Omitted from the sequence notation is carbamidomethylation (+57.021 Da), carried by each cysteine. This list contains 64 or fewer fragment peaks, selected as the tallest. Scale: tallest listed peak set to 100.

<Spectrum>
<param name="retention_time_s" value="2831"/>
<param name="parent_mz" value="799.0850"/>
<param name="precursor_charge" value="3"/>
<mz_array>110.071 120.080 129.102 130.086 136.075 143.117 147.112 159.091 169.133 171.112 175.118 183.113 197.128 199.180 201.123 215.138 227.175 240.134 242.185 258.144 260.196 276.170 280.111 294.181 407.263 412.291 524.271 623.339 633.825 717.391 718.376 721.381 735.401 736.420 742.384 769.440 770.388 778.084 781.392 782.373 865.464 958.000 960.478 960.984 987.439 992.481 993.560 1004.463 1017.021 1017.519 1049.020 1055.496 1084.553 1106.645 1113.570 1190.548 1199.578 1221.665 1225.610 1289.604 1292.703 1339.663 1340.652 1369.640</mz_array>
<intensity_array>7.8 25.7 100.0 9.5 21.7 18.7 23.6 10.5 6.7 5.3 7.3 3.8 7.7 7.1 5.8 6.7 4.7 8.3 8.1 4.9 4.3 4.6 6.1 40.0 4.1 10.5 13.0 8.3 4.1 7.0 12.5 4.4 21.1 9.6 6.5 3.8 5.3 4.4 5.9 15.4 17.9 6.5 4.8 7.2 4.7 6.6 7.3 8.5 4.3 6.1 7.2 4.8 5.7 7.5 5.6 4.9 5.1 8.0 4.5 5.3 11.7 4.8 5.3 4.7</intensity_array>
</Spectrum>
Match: GIKLDNEM[Oxidation]SVADLKELVTEFK
Assignment confidence: 99%
Chemical formula: C105H175N25O36S; Share of listed intensity explained: 62%; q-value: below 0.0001; Observed mass: 2394.233 Da; Residues the ladder does not order: G1-I2, D5-S9, T18-E19
Fragment assignments: 120.080 = immonium F; 129.102 = y1-H2O+; 130.086 = y1-NH3+; 143.117 = a2+; 147.112 = y1+; 171.112 = b2+; 240.134 = internal SVA-H2O; 258.144 = internal SVA; 276.170 = y2-H2O+; 294.181 = y2+; 412.291 = b4+; 524.271 = y4+; 623.339 = y5+; 736.420 = y6+; 742.384 = y19+++; 865.464 = y7+; 960.478 = y17-CH4SO++; 960.984 = y17-CH4SO++ iso1; 987.439 = b9-NH3+; 992.481 = y17++; 993.560 = y8+; 1004.463 = b9+; 1017.021 = y18-CH4SO++; 1017.519 = y18-CH4SO++ iso1; 1049.020 = y18++; 1106.645 = y9+; 1221.665 = y10+; 1225.610 = b12-CH4SO+; 1289.604 = b12+; 1292.703 = y11+

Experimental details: Source organism: Prevotella intermedia ATCC 25611 = DSM 20706. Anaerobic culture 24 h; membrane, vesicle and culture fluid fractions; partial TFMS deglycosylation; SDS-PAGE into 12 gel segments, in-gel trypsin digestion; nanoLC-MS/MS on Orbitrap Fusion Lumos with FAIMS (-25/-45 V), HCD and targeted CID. Sample details: strain: ATCC 25611; medium: brain-heart infusion and tryptic soy broth with hemin, vitamin K and cysteine; time: 24 h growth. Protease for the digest: trypsin. Acquired on Orbitrap Fusion Lumos.